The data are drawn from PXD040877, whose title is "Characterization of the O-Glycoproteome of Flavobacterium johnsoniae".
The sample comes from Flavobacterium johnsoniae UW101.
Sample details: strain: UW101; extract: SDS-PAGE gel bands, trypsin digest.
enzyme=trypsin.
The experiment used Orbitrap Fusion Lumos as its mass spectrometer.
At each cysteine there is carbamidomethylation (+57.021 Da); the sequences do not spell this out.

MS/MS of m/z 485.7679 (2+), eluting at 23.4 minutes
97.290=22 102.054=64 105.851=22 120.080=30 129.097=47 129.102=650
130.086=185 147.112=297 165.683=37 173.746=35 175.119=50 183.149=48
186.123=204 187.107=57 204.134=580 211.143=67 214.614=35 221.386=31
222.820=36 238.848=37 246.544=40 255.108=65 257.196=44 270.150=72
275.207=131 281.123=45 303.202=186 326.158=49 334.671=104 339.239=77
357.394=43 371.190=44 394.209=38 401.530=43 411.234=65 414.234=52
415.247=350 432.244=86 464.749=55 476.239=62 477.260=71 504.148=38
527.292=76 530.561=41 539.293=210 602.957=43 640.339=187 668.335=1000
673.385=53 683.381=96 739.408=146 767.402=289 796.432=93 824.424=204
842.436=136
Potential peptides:
1. [+26.0157]-DRLQEVGK - 0.90
Explained intensity: 79%
Cleavages seen: 7 of 7
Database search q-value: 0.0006
Organism: Flavobacterium johnsoniae
Matched peaks: y1+ 147.112; y2+ 204.134; y3+ 303.202; y4+ 432.244; y6+ 673.385; y7++ 415.247; b3+ 411.234; b4+ 539.293; b4++ 270.150; b5+ 668.335; b5++ 334.671; b6+ 767.402; b7+ 824.424; y1-H2O+ 129.102; y1-NH3+ 130.086; y2-H2O+ 186.123; y2-NH3+ 187.107; y4-H2O+ 414.234; b2-NH3+ 281.123; b3-NH3+ 394.209; b5-NH3++ 326.158; a5+ 640.339; a6+ 739.408; a7+ 796.432; prec-NH3++ 477.260; LQE internal 371.190; RLQE internal 527.292; E immonium 102.054